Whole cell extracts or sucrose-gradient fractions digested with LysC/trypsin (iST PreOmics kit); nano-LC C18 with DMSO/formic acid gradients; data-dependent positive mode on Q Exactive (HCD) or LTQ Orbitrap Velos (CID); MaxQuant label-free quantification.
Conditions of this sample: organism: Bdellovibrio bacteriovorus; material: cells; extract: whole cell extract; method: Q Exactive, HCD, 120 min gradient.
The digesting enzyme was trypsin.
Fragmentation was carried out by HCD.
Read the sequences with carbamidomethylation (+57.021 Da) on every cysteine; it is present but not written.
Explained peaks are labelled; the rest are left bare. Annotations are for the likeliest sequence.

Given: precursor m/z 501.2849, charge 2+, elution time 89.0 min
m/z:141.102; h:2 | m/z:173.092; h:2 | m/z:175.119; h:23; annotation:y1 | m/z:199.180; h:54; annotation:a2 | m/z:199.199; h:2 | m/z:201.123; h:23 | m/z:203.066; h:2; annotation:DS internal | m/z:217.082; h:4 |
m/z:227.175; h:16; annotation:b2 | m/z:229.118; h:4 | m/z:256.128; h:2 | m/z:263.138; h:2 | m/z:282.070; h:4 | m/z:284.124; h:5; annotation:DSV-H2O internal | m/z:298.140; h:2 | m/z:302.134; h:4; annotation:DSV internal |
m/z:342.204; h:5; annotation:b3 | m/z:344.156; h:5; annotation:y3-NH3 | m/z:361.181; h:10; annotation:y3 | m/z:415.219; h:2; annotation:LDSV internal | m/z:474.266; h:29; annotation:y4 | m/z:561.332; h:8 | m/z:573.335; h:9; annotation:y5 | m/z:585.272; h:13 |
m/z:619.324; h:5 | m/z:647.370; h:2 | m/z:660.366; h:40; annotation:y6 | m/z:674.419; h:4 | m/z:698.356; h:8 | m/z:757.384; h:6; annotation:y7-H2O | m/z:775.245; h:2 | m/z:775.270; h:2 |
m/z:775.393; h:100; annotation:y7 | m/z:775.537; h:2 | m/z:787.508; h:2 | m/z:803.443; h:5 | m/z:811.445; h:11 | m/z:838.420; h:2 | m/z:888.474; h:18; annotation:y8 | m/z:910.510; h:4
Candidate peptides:
#1 LLDSVIADR (0.99)
Modifications: none; Precursor error: -0.1 ppm; Explained intensity: 74%; Backbone bonds with an ion: 7 of 8; Protein: Alkyl hydroperoxide reductase subunit F (B9G79_06680, A0A1Z3N739); Measured neutral mass: 1000.555 Da; Residues whose order the peaks leave open: A7-D8
Probably co-isolated: DLGGSYVLIGHSER (3+), giving b2 229.118 | y5 585.272 | y6 698.356 | y7 811.445 | y8 910.510